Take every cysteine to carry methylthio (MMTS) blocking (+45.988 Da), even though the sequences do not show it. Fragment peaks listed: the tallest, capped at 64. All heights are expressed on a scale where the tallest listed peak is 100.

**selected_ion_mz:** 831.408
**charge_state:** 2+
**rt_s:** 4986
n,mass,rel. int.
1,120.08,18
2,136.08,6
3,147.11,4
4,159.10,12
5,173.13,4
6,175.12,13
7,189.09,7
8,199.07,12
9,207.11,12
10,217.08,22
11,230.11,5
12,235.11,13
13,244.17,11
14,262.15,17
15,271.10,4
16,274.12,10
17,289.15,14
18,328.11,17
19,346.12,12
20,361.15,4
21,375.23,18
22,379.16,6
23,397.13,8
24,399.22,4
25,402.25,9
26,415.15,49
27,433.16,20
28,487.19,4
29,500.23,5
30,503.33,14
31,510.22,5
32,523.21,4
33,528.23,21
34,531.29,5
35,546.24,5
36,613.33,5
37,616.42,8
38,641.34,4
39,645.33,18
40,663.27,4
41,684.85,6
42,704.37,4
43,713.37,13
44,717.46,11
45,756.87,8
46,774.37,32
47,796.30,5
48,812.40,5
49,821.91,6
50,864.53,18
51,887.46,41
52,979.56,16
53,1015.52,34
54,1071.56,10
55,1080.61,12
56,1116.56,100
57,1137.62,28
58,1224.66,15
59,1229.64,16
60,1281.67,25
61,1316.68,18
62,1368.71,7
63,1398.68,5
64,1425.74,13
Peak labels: none
Best match: unassigned
Neutral mass: 1660.801 Da

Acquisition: Enzyme: trypsin. Run on LTQ Orbitrap Elite.